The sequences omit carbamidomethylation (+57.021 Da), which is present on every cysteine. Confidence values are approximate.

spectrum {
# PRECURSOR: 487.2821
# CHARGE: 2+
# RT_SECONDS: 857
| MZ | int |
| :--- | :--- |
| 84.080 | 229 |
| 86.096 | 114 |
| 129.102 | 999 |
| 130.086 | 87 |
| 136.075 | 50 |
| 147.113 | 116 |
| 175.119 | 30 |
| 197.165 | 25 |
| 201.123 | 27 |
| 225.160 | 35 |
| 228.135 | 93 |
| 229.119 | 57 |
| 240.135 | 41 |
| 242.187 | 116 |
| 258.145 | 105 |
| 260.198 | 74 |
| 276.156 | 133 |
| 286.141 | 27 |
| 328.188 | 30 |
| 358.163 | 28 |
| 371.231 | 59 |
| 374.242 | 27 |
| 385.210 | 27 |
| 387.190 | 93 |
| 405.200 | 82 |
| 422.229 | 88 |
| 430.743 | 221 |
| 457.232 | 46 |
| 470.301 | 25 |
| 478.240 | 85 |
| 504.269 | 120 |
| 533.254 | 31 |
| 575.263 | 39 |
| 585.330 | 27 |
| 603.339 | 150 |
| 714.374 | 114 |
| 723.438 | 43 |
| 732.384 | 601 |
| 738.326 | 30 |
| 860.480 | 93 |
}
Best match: LKEVVEEK
Confidence: 0.99
Chemical formula: C43H76N10O15
Theoretical neutral mass: 972.5492 Da
Share of listed intensity explained: 86%
Bond coverage: 7 of 7
Residues whose order the peaks leave open: none
Peak labels: 147.113 y1, 276.156 y2, 405.200 y3, 504.269 y4, 603.339 y5, 732.384 y6, 860.480 y7, 430.743 y7(2+), 242.187 b2, 371.231 b3, 470.301 b4, 129.102 y1-18, 130.086 y1-17, 258.145 y2-18, 387.190 y3-18, 585.330 y5-18, 714.374 y6-18, 422.229 y7-17(2+), 225.160 b2-17, 201.123 EV-28 internal, 229.119 EV internal, 328.188 EVV internal, 358.163 VEE internal, 457.232 EVVE internal, 84.080 imm K-17, 86.096 imm L/I

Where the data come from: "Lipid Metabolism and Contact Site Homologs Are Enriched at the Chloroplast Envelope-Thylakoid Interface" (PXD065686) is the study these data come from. Material from Lathyrus oleraceus was analysed. Sample details: material: chloroplast membrane fraction; extract: sucrose gradient membrane fraction, in-gel tryptic digest. The digesting enzyme was trypsin. These spectra were measured on Orbitrap Eclipse.